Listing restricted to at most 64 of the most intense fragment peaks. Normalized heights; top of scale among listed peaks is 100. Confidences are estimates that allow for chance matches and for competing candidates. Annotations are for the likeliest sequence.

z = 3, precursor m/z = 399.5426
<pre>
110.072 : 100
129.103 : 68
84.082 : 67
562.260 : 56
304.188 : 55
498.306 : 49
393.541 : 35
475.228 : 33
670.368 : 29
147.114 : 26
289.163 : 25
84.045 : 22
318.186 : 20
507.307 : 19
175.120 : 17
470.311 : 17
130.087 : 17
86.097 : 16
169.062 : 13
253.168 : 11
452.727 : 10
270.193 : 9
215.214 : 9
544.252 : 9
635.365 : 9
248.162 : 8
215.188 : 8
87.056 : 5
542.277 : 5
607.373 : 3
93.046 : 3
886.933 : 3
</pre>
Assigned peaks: 175.120: y1 | 289.163: y2 | 475.228: y4 | 562.260: y5 | 542.277: y9++ | 270.193: b2 | 498.306: b4 | 635.365: b5 | 318.186: b5++ | 544.252: y5-H2O | 253.168: b2-NH3 | 470.311: a4 | 607.373: a5 | 393.541: prec-H2O+++ | 84.045: imm E-H2O | 86.097: imm L/I | 87.056: imm N | 110.072: imm H
Assignment: LRVEHSGENR (confidence 0.99)
Theoretical neutral mass: 1195.6058 Da
Precursor mass error: +0.2 ppm
Matched intensity: 57%
Bonds covered: 7 of 9
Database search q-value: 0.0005
Source protein: Serine/arginine-rich splicing factor 4 (PF3D7_1022400, Q8IJI0)
Position in protein: 81-90

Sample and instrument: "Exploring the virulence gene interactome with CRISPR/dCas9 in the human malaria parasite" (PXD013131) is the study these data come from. The sample comes from Plasmodium falciparum 3D7. The study identifies proteins associated with var virulence gene regulatory elements in Plasmodium falciparum by targeting a tagged, catalytically inactive Cas9 to var promoters or introns, cross-linking, and immunoprecipitating chromatin for label-free proteomics. A non-targeted dCas9 strain served as background control, with replicate immunoprecipitations per strain. Sample details: strain: 3D7. Digestion of the proteins employed trypsin. Precursors were fragmented using HCD; instrument: Q Exactive HF-X.